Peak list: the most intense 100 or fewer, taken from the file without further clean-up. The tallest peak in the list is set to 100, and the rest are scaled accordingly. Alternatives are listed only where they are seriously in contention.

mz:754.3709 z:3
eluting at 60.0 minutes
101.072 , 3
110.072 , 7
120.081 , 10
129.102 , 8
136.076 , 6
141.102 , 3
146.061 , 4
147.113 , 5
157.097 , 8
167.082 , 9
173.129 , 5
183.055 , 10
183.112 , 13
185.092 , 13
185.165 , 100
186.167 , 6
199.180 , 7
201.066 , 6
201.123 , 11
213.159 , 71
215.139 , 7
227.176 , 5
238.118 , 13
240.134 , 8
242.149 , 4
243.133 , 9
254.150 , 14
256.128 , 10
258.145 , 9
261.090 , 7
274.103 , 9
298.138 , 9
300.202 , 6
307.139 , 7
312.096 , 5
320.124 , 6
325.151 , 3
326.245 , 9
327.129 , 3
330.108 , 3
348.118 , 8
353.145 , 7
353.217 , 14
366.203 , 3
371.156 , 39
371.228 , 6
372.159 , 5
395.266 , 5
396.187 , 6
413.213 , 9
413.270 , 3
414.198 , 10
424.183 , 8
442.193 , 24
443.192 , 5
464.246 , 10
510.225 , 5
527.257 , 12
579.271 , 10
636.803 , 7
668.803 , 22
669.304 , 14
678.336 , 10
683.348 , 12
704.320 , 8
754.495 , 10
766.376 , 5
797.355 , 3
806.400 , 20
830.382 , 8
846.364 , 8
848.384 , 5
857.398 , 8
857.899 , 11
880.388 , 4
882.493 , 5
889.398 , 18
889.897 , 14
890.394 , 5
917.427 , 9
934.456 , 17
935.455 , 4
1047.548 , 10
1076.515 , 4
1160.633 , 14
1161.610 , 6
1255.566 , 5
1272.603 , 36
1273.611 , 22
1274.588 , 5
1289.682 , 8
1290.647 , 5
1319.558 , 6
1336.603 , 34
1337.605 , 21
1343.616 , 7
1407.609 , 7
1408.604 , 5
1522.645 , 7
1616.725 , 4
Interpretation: VIISAPSADAPM[+15.9949]FVMGMNHEK
Conf.: 80%
Alternatives: VIISAPSADAPMFVM[+15.9949]GMNHEK (confidence 10%)
Observed mass: 2260.091 Da
What each peak is under the best match: 147.113 y1+, 413.213 y3+, 527.257 y4+, 846.364 y7+, 1336.603 y11+, 668.803 y11++, 1407.609 y12+, 704.320 y12++, 1522.645 y13+, 797.355 y14++, 889.398 y16++, 213.159 b2+, 326.245 b3+, 413.270 b4+, 129.102 y1-H2O+, 258.145 y2-H2O+, 396.187 y3-NH3+, 510.225 y4-NH3+, 1319.558 y11-NH3+, 1616.725 y15-CH4SO+, 880.388 y16-H2O++, 395.266 b4-H2O+, 185.165 a2+, 238.118 int(SAP-H2O), 256.128 int(SAP), 274.103 int(SAD), 371.156 int(PSAD), 442.193 int(PSADA), 110.072 imm H, 120.081 imm F, 186.167 a2+ isotope, 372.159 int(PSAD) isotope, 443.192 int(PSADA) isotope, 669.304 y11++ isotope, 889.897 y16++ isotope, 890.394 y16++ 2nd isotope, 1337.605 y11+ isotope, 1408.604 y12+ isotope

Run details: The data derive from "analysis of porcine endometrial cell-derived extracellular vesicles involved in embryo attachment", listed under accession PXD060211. Sample organism: Sus scrofa domesticus. Experimental condition: strain: primary endometrial cells; material: extracellular vesicles from cell culture medium; medium: DMEM without fetal bovine serum. Digest: trypsin. Acquired on Q Exactive.